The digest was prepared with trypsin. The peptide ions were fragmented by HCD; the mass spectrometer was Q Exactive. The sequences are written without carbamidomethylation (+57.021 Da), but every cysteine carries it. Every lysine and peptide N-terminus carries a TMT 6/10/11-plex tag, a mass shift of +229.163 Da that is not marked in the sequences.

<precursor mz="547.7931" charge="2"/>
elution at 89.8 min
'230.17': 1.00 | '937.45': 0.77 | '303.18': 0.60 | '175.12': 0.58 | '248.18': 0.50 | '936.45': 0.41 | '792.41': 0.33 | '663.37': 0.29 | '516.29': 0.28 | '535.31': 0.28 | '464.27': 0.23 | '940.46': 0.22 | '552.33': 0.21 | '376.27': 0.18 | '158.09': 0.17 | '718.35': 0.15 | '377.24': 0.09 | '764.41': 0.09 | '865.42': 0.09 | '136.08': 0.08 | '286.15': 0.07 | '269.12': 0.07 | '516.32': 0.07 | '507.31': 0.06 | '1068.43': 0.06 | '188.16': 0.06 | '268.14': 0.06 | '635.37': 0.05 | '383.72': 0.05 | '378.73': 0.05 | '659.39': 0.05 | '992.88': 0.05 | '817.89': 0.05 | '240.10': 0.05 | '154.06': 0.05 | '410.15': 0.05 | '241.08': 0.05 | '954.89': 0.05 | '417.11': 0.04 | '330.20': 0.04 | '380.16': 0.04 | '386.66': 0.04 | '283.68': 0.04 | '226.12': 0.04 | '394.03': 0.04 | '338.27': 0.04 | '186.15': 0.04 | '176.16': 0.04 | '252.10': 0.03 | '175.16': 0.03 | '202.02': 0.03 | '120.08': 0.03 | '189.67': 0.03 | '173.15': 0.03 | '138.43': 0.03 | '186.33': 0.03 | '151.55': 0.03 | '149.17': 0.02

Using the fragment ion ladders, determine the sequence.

Precursor (2+) at m/z 547.7931: neutral mass 1093.572 Da.

y ladder from the C-terminus, baseline water + proton = 19.018:
y1 175.12: +156.10 = R
y2 303.18: +128.06 = Q
y? 718.35: +415.17 = a gap that this step does not resolve
Step from the last y ion to MH+: 376.23 = F with the terminal +229.16

b ions, from the N-terminus, starting at a proton (1.007):
b1 377.24: +376.23 = F with the terminal +229.16
b2 464.27: +87.03 = S
b3 535.31: +71.04 = A
b4 663.37: +128.06 = Q
b5 792.41: +129.04 = E
Difference between MH+ less water and the last b ion: 284.16 = a gap (could be Q + R, in either order)

FSAQEQR matches; calculated mass 1093.572 Da.

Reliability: very high, 99%
Fragment assignments:
  175.12 y1
  303.18 y2
  718.35 y6
  377.24 b1
  464.27 b2
  535.31 b3
  663.37 b4
  792.41 b5
  158.09 y1-NH3
  286.15 y2-NH3
  507.31 a3
  635.37 a4
  764.41 a5
  120.08 imm F
  230.17 cleaved tag